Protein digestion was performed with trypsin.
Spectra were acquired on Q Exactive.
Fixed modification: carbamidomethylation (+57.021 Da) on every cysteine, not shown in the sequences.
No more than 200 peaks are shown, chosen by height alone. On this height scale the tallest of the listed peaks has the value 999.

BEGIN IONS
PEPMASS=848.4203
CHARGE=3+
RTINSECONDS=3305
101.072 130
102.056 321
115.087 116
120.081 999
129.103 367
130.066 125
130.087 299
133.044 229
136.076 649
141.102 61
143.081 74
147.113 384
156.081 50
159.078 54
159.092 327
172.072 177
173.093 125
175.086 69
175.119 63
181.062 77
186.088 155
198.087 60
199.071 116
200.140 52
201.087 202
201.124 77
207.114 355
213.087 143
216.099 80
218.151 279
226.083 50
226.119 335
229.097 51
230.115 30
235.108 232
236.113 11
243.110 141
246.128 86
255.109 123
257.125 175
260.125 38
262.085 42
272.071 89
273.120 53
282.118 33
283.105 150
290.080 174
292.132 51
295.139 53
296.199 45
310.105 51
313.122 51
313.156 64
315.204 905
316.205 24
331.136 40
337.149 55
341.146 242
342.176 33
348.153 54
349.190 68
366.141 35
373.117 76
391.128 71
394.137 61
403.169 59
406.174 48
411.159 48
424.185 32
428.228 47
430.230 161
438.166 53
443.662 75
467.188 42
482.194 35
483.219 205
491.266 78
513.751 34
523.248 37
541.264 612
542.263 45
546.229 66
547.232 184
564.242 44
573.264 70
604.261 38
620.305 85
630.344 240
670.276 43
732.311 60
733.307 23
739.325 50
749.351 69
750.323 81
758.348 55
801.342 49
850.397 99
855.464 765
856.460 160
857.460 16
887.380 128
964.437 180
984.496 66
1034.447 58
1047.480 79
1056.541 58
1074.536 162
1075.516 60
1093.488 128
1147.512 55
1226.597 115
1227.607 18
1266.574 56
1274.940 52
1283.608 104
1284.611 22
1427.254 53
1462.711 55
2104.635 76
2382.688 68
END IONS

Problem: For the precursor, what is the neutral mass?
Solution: The expression (m/z − 1.00728) × 3 evaluates to 2542.239 Da.

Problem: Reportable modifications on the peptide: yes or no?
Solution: Negative.

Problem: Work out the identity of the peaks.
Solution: 120.081 imm(F); 315.204 y3; 855.464 y8; 541.264 int PQSLD; 147.113 y1; 129.103 y1-H2O; 102.056 imm(E); 130.087 y1-NH3; 218.151 y2; 630.344 y6; 257.125 int ANA; 430.230 y4; 856.460 y8 isotope; 243.110 int AGN; 101.072 imm(Q); 887.380 b10; 1226.597 y12; 1283.608 y13; 201.124 y2-NH3; 573.264 b7; 984.496 y9; 313.156 b4-H2O; 1034.447 b11; 1266.574 y13-NH3; 758.348 b9; 348.153 int AEF; 200.140 y2-H2O; 428.228 y8^2; 542.263 int PQSLD isotope; 670.276 b8-NH3; 260.125 b3; 342.176 int IGNG; 230.115 int SAA; 316.205 y3 isotope; 1284.611 y13 isotope; 1227.607 y12 isotope; 857.460 y8 2nd isotope

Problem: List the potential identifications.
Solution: TSAAGNANAEFIIGNGAEPQSLDPAK [almost certain]
Further peaks fit a co-eluting peptide: WSGFSGGAIECETAENTEECIAK, 3+, precursor 849.37. Ions: 491.266 y4; 620.305 y5; 749.351 y6; 750.323 b8; 850.397 y7; 964.437 y8; 1093.488 y9